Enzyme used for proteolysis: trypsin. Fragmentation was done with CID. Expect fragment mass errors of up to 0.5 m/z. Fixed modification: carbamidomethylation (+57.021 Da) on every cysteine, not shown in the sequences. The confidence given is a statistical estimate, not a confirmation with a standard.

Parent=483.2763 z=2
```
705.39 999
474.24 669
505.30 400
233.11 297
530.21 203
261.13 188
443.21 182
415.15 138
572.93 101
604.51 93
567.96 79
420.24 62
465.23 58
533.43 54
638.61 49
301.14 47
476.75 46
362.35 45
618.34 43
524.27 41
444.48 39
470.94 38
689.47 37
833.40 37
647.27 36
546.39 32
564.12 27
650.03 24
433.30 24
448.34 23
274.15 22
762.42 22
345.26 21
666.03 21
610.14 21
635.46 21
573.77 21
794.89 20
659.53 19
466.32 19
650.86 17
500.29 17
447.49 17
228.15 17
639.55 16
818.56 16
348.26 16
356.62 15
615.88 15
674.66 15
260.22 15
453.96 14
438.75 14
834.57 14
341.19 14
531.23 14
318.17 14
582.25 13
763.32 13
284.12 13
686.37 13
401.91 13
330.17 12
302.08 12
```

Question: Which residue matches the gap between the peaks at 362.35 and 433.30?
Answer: The spacing of 70.95 matches alanine (A), whose residue mass is 71.04.

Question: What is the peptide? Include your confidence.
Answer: FITAISWK
Posterior probability: 0.99
Runners-up: none in contention

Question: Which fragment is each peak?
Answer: 705.39 is y6; 474.24 is precursor-H2O 2+; 233.11 is a2; 261.13 is b2; 415.15 is b4-H2O; 604.51 is y5; 420.24 is y3; 533.43 is y4; 362.35 is b3; 546.39 is b5; 433.30 is b4